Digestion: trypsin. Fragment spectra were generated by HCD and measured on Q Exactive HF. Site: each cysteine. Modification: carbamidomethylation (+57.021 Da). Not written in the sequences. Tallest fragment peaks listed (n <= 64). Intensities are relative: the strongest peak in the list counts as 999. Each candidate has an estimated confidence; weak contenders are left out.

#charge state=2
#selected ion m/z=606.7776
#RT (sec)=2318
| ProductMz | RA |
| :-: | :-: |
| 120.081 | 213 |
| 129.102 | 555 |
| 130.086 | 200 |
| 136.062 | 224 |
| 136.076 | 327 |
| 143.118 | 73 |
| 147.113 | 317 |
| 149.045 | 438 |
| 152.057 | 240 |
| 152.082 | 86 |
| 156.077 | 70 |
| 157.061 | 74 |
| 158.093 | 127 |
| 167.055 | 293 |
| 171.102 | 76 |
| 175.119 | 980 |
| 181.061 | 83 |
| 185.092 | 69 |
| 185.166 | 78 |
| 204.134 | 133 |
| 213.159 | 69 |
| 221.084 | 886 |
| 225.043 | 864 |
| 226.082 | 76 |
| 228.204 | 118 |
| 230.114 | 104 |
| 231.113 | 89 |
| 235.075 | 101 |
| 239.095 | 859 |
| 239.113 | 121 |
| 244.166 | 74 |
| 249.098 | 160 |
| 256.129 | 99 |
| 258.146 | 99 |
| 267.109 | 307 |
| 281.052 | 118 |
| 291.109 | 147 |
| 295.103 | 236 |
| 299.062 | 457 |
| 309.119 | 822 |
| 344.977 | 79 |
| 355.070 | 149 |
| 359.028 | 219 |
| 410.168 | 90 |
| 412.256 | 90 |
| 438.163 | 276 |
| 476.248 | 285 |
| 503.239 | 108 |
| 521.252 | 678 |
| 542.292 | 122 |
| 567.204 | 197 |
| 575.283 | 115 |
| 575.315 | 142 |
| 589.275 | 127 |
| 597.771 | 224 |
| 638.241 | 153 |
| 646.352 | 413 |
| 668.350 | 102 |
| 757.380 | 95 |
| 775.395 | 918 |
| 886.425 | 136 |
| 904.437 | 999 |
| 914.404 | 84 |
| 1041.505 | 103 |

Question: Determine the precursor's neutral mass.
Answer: Mass (neutral) 1211.541 Da, computed as (m/z − 1.00728) × 2.

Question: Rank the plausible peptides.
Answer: (+42.01)-EHEEAVSVDR
Confidence: fairly high

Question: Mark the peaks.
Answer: 175.119 (y1), 476.248 (y4), 575.315 (y5), 646.352 (y6), 775.395 (y7), 904.437 (y8), 1041.505 (y9), 521.252 (y9^2), 309.119 (b2), 438.163 (b3), 567.204 (b4), 638.241 (b5), 158.093 (y1-17), 757.380 (y7-18), 886.425 (y8-18), 291.109 (b2-18), 410.168 (a3), 597.771 (prec-18^2), 239.113 (int. HE-28), 249.098 (int. HE-18), 258.146 (int. AVS), 267.109 (int. HE)

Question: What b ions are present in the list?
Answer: b2, b3, b4 and b5.

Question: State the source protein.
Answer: S-methyl-5'-thioadenosine phosphorylase (MTAP, Q13126), residues 226 to 235.

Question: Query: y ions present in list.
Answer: y1, y4, y5, y6, y7, y8 and y9.

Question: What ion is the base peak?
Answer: Ion y8 is the peak at m/z 904.437: the last 8 residues (EEAVSVDR), charge 1+.